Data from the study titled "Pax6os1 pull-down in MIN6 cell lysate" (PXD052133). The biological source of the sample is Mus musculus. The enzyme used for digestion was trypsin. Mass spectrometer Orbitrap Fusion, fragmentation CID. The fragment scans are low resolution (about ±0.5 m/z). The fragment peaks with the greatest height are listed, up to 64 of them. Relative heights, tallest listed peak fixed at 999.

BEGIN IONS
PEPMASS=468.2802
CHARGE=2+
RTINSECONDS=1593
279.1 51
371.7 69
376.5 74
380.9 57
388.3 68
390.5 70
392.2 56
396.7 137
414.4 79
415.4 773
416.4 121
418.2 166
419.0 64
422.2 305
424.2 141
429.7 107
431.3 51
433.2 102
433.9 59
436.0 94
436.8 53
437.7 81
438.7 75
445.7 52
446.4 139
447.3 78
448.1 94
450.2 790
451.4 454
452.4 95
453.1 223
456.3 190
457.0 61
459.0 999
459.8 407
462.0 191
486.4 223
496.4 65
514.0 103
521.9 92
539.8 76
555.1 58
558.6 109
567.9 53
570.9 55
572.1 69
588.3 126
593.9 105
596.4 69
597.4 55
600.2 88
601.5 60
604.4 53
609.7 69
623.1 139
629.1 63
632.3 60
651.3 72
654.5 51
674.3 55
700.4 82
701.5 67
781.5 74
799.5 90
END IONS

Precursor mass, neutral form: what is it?
The expression (m/z − 1.00728) × 2 evaluates to 934.546 Da.

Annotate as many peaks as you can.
{"486.4": "y4", "700.4": "y6 +VD", "799.5": "y7 +V", "450.2": "b4", "433.2": "b4-17", "459.0": "prec-18^2+"}

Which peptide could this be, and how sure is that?
K[+8.0142]VVDPFSK[+8.0142] - 98%

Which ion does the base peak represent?
m/z 459.0 is assigned as prec-18^2+, that is, the whole peptide after loss of water.

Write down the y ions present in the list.
y4, y6 and y7.

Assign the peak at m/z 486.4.
m/z 486.4 is identified as y4, representing the last 4 residues (PFSK), charge 1+.

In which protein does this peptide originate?
Small ribosomal subunit protein eS1 (Rps3a, P97351), residues 20 to 27 (shared; other genes: 1).